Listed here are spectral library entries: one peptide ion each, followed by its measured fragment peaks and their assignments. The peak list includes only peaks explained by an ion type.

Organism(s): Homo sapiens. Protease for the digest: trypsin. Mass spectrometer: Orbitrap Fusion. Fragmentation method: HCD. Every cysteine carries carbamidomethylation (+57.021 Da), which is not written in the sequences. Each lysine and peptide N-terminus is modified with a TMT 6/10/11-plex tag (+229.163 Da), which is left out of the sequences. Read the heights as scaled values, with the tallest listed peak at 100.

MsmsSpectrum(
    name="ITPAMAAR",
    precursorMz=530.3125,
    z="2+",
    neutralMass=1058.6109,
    ms2=[
    (104.053, 12, "imm(M)"),
    (112.087, 4, "imm(R-NH3)"),
    (158.092, 14, "y1-NH3"),
    (175.119, 57, "y1"),
    (229.129, 17, "y2-NH3"),
    (230.170, 100, "cleaved tag"),
    (246.155, 5, "y2"),
    (300.138, 4, "internal PAM"),
    (300.166, 9, "y3-NH3"),
    (315.259, 29, "a1"),
    (317.192, 4, "y3"),
    (343.254, 42, "b1"),
    (416.307, 4, "a2"),
    (444.302, 35, "b2"),
    (519.270, 4, "y5"),
    (521.307, 12, "precursor-H2O^2+"),
    (584.399, 5, "a4"),
    (599.298, 7, "y6-NH3"),
    (612.392, 51, "b4"),
    (616.324, 42, "y6"),
    (700.344, 4, "y7-NH3"),
    (715.437, 7, "a5"),
    (717.372, 57, "y7"),
    (743.433, 51, "b5"),
    (814.471, 37, "b6"),
    (885.510, 21, "b7")
]
)
Confidence in the match: high

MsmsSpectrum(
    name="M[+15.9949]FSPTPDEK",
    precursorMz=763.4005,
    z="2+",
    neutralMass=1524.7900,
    ms2=[
    (230.170, 9, "cleaved tag"),
    (376.275, 6, "y1"),
    (377.205, 3, "b1"),
    (460.276, 3, "b2-CH4SO"),
    (505.318, 12, "y2"),
    (524.272, 2, "b2"),
    (547.308, 7, "b3-CH4SO"),
    (611.306, 4, "b3"),
    (717.399, 11, "y4"),
    (731.403, 100, "precursor-CH4SO^2+"),
    (745.409, 3, "b5-CH4SO"),
    (754.395, 1, "precursor-H2O^2+"),
    (754.898, 2, "precursor-H2O^2+ isotope"),
    (809.406, 2, "b5"),
    (818.443, 1, "y5"),
    (915.499, 12, "y6"),
    (957.487, 5, "b7-CH4SO"),
    (1002.531, 6, "y7"),
    (1021.486, 2, "b7"),
    (1086.534, 2, "b8-CH4SO"),
    (1149.599, 5, "y8")
]
)
Confidence in the match: high

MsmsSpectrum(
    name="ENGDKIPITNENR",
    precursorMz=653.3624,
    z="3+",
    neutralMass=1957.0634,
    ms2=[
    (158.092, 5, "y1-NH3"),
    (175.119, 24, "y1"),
    (230.170, 45, "cleaved tag"),
    (272.135, 14, "y2-NH3"),
    (289.162, 50, "y2"),
    (331.219, 6, "a1"),
    (359.212, 12, "b1"),
    (473.257, 5, "b2"),
    (501.784, 32, "b5^2+"),
    (532.246, 5, "y4"),
    (558.326, 100, "b6^2+"),
    (606.856, 11, "b7^2+"),
    (633.292, 10, "y5"),
    (645.305, 54, "b4"),
    (647.358, 18, "precursor-H2O^3+"),
    (647.689, 50, "precursor-NH3^3+"),
    (657.391, 70, "y9^2+"),
    (663.393, 36, "b8^2+"),
    (705.902, 5, "y10-H2O^2+"),
    (713.920, 18, "b9^2+"),
    (746.383, 6, "y6"),
    (770.941, 14, "b10^2+"),
    (800.433, 10, "y12^2+"),
    (826.410, 7, "y7-NH3"),
    (835.462, 49, "b11^2+"),
    (843.432, 91, "y7"),
    (956.516, 10, "y8"),
    (957.522, 10, "y8 isotope"),
    (958.518, 11, "y8 2nd isotope"),
    (1115.647, 7, "b6")
]
)
Confidence in the match: high

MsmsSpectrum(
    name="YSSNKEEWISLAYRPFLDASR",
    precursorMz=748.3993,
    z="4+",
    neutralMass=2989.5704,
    ms2=[
    (120.081, 11, "imm(F)"),
    (136.076, 17, "imm(Y)"),
    (158.092, 9, "y1-NH3"),
    (159.092, 11, "imm(W)"),
    (175.119, 32, "y1"),
    (230.170, 40, "cleaved tag"),
    (245.126, 6, "y2-NH3"),
    (333.188, 78, "y3"),
    (403.214, 7, "y7^2+"),
    (584.324, 12, "b6^2+"),
    (648.846, 40, "b7^2+"),
    (698.372, 10, "y12^2+"),
    (729.393, 30, "b14^3+"),
    (741.886, 38, "b8^2+"),
    (743.899, 22, "precursor-H2O^4+"),
    (744.148, 35, "precursor-NH3^4+"),
    (744.399, 44, "precursor-NH3^4+ isotope"),
    (754.912, 7, "y13^2+"),
    (798.429, 16, "b9^2+"),
    (805.421, 64, "y7"),
    (832.941, 10, "b10-H2O^2+"),
    (833.440, 15, "b10-H2O^2+ isotope"),
    (841.945, 21, "b10^2+"),
    (847.954, 12, "y14^2+"),
    (848.457, 19, "b17^3+"),
    (866.788, 13, "y20^3+"),
    (886.805, 100, "b18^3+"),
    (889.476, 7, "b11-H2O^2+"),
    (898.484, 13, "b11^2+"),
    (910.481, 11, "b19^3+"),
    (912.476, 7, "y15^2+"),
    (912.984, 11, "y15^2+ isotope"),
    (934.006, 19, "b12^2+"),
    (939.491, 30, "b20^3+"),
    (1107.559, 12, "y9-NH3"),
    (1178.598, 7, "y10-NH3")
]
)
Confidence in the match: high